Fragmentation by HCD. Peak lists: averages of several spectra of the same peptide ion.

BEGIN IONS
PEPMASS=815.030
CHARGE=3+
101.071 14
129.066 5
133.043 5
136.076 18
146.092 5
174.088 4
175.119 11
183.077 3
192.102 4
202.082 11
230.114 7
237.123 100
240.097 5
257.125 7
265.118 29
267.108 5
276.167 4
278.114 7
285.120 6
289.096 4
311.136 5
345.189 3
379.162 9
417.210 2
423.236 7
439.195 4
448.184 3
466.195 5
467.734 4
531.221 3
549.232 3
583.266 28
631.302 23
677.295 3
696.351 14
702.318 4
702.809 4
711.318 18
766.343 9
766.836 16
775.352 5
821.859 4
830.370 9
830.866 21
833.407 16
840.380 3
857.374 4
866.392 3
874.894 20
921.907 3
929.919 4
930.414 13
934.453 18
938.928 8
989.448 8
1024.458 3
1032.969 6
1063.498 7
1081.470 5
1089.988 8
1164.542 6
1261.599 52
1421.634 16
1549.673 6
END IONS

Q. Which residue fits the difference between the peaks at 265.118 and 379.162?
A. A gap of 114.044 fits asparagine (N), residue mass 114.043.

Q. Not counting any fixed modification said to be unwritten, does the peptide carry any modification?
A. Yes. To be listed: carbamidomethylation on C10 and carbamidomethylation on C17.

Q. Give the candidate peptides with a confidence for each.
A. TYNSTQAQQC[+57.0215]PTETHIC[+57.0215]FTR
ID confidence: 99%

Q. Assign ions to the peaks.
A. 101.071 = imm(Q); 133.043 = imm(C(cam)); 136.076 = imm(Y); 174.088 = internal-NS-CO; 175.119 = y(1); 202.082 = internal-NS; 230.114 = internal-TQ; 237.123 = a(2); 257.125 = internal-QQ; 265.118 = b(2); 276.167 = y(2); 278.114 = internal-YN; 289.096 = internal-QC[+57.0215]; 379.162 = b(3); 417.210 = y(6)^2; 423.236 = y(3); 448.184 = b(4)-H2O; 466.195 = b(4); 467.734 = y(7)^2; 549.232 = b(5)-H2O; 583.266 = y(4); 631.302 = y(10)^2; 677.295 = b(6)-H2O; 696.351 = y(5); 702.318 = y(11)-H2O^2; 702.809 = y(11)-NH3^2; 711.318 = y(11)^2; 766.343 = b(7); 766.836 = y(12)-NH3^2; 775.352 = y(12)^2; 830.370 = y(13)-H2O^2; 830.866 = y(13)-NH3^2; 833.407 = y(6); 866.392 = y(14)-NH3^2; 874.894 = y(14)^2; 921.907 = b(16)-H2O^2; 929.919 = y(15)-H2O^2; 930.414 = y(15)-NH3^2; 934.453 = y(7); 938.928 = y(15)^2; 989.448 = y(16)^2; 1024.458 = y(17)-NH3^2; 1032.969 = y(17)^2; 1063.498 = y(8); 1081.470 = y(18)-NH3^2; 1089.988 = y(18)^2; 1164.542 = y(9); 1261.599 = y(10); 1421.634 = y(11); 1549.673 = y(12)

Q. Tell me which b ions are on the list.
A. b2, b3, b4 and b7.

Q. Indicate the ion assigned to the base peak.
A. Ion: a(2). m/z: 237.123. Corresponds to the first 2 residues (TY), charge 1+, minus CO.

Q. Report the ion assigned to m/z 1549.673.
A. mz=1549.673; ion=y(12); description=the last 12 residues (QCPTETHICFTR), charge 1+